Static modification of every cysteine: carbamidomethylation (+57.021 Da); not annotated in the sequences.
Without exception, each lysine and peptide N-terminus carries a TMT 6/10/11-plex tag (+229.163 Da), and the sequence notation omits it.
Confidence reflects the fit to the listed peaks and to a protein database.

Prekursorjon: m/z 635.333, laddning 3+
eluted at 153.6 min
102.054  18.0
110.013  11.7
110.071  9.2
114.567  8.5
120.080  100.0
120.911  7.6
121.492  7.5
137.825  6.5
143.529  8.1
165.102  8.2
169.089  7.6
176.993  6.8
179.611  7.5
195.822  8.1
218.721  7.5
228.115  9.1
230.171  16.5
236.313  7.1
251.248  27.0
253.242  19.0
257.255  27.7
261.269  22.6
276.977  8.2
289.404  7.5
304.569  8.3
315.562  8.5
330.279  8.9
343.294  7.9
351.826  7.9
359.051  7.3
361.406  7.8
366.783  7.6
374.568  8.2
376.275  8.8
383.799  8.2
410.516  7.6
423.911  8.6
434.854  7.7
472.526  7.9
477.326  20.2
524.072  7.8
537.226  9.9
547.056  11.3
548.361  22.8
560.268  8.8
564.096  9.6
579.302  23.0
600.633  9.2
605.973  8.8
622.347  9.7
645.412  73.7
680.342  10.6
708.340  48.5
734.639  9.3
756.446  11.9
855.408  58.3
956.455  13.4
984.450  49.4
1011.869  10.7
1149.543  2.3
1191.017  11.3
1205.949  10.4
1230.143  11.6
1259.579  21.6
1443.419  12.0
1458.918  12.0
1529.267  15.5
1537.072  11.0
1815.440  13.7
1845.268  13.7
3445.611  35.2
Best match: FSDEFEFQPATK (confident)
PTMs: only the fixed ones
Monoisotopic mass: 1902.9769 Da
Precursor neutral mass: 1902.977 Da
Peak annotations: 102.054 immonium E; 120.080 immonium F; 230.171 tag ion; 376.275 y1; 477.326 y2; 548.361 y3; 579.302 b3; 645.412 y4; 680.342 a4; 708.340 b4; 756.446 y5-NH3; 855.408 b5; 956.455 a6; 984.450 b6; 1259.579 b8

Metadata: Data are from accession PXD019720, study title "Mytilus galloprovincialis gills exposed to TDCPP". Species sampled: Mytilus galloprovincialis. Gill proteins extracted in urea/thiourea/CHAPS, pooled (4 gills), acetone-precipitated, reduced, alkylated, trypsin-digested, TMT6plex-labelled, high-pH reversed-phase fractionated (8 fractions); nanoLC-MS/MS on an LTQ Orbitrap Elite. Experimental condition: run type: fraction series; material: gills; mixed conditions: control, solvent control (acetone) and TDCPP 10 µg/L at 7 and 28 days; extract: high pH reversed-phase peptide fraction; fraction: fraction 4. Enzyme: trypsin. Data acquired on LTQ Orbitrap Elite.